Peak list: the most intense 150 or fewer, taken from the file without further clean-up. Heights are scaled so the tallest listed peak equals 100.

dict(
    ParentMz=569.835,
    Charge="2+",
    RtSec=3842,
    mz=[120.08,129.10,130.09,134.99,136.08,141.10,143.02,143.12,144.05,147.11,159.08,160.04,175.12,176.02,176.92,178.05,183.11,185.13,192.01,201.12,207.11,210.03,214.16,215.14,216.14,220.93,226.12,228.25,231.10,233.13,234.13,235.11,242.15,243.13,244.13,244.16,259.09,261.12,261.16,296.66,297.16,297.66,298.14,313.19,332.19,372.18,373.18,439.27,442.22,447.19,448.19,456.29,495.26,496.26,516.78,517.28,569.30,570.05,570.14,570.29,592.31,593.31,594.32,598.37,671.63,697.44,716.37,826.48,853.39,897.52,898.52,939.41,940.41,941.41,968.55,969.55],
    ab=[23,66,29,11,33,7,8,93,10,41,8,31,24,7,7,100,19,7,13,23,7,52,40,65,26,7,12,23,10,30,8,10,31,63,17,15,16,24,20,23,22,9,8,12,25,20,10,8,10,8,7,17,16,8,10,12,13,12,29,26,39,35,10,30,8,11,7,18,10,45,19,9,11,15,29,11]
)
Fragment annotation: 175.12 (y1), 456.29 (y4), 598.37 (y6), 697.44 (y7), 826.48 (y8), 897.52 (y9), 968.55 (y10), 242.15 (b2), 313.19 (b3), 442.22 (b4), 439.27 (y4-NH3), 143.12 (a1), 214.16 (a2), 898.52 (y9 iso1), 969.55 (y10 iso1)
Candidate: [Carbamidomethyl]-IAAEVAAPLAR
ID confidence: more likely than not, 80%
Neutral mass: 1137.655 Da

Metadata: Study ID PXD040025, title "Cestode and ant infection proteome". Sample organism: Temnothorax nylanderi. Proteolysis was carried out with trypsin. Recorded with HCD fragmentation (instrument: Q Exactive HF).